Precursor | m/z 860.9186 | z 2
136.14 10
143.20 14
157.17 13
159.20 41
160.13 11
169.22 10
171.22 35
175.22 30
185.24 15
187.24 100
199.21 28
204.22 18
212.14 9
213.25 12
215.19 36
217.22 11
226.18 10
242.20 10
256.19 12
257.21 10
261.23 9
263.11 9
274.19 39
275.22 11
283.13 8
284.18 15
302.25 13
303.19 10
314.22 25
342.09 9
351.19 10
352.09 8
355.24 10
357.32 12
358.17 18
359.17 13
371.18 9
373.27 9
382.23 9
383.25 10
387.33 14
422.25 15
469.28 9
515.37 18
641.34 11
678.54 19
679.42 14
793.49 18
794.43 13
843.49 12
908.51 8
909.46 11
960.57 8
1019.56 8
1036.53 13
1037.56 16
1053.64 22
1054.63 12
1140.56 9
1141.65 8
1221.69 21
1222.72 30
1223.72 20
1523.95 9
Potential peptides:
1) VVDWGQQDDYQLVR, confident
Modified residues: none
Chemical formula: C76H113N21O25
Precursor neutral mass: 1719.823 Da
Specificity: one end was not made by the enzyme
Residues the ladder does not order: G5-Q6
Assigned peaks: imm Y = 136.14, y1-H2O = 157.17, imm W = 159.20, a2 = 171.22, y1 = 175.22, b2 = 199.21, y2-H2O = 256.19, y2 = 274.19, b3 = 314.22, y3 = 387.33, y4 = 515.37, y5 = 678.54, y6 = 793.49, y7 = 908.51, y8-NH3 = 1019.56, y8 = 1036.53, y10 = 1221.69

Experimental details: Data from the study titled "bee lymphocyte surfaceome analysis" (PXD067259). Species of origin: Apis mellifera. Recorded for this sample: material: hemocytes; extract: cell-surface tryptic shaving peptides. Digestion enzyme: trypsin. The instrument in this experiment was Orbitrap Exploris 240; ions were fragmented by HCD. Fragment m/z values are accurate only to about 0.5.